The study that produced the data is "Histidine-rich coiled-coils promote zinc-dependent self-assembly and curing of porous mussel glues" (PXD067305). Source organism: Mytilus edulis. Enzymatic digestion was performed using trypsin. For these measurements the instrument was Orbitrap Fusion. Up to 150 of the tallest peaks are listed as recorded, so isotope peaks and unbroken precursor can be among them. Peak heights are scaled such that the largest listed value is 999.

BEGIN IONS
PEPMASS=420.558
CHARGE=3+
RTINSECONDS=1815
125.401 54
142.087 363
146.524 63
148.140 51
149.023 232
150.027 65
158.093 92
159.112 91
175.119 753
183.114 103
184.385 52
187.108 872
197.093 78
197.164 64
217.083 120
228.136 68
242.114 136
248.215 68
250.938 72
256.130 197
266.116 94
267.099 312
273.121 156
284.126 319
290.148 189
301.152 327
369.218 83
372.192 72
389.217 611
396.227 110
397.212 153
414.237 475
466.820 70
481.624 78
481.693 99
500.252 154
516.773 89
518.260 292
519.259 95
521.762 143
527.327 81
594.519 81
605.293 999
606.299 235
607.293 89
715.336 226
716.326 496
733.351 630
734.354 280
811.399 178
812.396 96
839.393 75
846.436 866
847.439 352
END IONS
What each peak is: y1 +R at 175.119, y2 +D at 290.148, y3 +V at 389.217, y4 +E at 518.260, y5 +S at 605.293, y6 +Q at 733.351, y7 +L at 846.436, y8++ +K(cm) at 516.773, b2 +IN at 228.136, b3 +K(cm) at 414.237, b4 +L at 527.327, y1-NH3 at 158.093, y2-NH3 at 273.121, y3-NH3 at 372.192, y4-H2O at 500.252, y6-H2O at 715.336, y6-NH3 at 716.326, b3-H2O at 396.227, b3-NH3 at 397.212, int(SE) at 217.083, int(NK(cm)) at 301.152, y4 M+1 at 519.259, y5 M+1 at 606.299, y6 M+1 at 734.354, y7 M+1 at 847.439
Leading candidate: INK(cm)LQSEVDR (favoured)